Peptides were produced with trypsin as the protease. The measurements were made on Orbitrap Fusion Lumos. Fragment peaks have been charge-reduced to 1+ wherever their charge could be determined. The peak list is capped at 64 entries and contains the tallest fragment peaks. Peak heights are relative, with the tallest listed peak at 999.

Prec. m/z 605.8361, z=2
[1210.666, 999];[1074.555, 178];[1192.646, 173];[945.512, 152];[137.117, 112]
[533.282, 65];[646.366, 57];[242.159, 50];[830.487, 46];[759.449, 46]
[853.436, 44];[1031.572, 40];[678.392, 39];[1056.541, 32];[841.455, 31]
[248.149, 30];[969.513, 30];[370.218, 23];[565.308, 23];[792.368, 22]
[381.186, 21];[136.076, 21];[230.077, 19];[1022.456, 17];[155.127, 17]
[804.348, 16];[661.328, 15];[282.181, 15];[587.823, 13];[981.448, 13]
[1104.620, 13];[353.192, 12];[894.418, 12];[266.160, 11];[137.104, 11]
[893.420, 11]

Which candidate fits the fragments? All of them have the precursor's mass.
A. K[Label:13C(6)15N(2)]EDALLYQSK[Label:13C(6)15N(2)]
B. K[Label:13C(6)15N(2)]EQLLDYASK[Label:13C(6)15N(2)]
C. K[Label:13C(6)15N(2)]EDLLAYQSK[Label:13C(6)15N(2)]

(A)
Ion types: b and y; matched: 16 for A, 7 for B and 13 for C.

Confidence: 99%
Fragment assignments:
  136.076 Imm-Y
  137.117 y1-H2O
  155.127 y1
  242.159 y2
  248.149 b2-H2O
  266.160 b2
  353.192 a3
  370.218 y3
  381.186 b3
  533.282 y4
  565.308 b5
  646.366 y5
  678.392 b6
  759.449 y6
  830.487 y7
  841.455 b7
  945.512 y8
  969.513 b8
  1056.541 b9
  1074.555 y9
  1210.666 p